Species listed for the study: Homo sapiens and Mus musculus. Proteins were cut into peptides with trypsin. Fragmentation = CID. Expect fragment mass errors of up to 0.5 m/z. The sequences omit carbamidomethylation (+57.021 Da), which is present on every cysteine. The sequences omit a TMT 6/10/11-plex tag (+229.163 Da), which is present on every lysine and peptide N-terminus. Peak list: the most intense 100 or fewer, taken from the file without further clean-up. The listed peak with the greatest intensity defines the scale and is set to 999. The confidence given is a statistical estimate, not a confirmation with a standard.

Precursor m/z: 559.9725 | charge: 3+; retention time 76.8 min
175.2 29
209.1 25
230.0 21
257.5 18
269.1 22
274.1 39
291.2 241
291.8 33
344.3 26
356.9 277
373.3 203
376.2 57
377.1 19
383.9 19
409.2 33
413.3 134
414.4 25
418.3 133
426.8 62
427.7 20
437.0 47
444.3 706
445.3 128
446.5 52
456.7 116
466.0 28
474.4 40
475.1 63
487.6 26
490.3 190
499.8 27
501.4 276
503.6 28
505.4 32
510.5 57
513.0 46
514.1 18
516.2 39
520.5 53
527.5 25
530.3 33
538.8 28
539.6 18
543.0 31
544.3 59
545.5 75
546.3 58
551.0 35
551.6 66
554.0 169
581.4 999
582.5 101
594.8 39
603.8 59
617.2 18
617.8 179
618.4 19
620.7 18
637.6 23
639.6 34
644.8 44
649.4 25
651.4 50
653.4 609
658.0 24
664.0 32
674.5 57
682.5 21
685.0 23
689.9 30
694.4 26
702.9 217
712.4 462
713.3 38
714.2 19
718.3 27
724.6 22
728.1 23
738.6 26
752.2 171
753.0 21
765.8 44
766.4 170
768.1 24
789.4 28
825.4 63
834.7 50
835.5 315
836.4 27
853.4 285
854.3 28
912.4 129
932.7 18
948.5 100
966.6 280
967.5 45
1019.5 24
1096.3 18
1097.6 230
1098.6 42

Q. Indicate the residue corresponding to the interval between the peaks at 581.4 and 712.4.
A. The spacing of 131.0 matches methionine (M), whose residue mass is 131.0.

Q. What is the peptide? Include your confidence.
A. MEYLSLMHAVVR
Estimated probability: 99%
Not ruled out: n/a

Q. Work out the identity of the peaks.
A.
175.2  y1
274.1  y2
291.2  y5 2+
356.9  y6 2+
373.3  y3
413.3  y7 2+
444.3  y4
445.3  y4 iso1
456.7  y8 2+
490.3  b2
554.0  precursor-H2O 3+
581.4  y5
582.5  y5 iso1
617.8  b8 2+
653.4  b9 2+
702.9  b10 2+
712.4  y6
713.3  y6 iso1
752.2  b11 2+
766.4  b4
825.4  y7
835.5  b5-H2O
836.4  b5-H2O iso1
853.4  b5
854.3  b5 iso1
912.4  y8
948.5  b6-H2O
966.6  b6
967.5  b6 iso1
1097.6  b7
1098.6  b7 iso1

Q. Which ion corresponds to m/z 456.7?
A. That peak, m/z 456.7, is y8 2+: the last 8 residues (SLMHAVVR), charge 2+.

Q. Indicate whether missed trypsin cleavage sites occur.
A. No missed cleavages.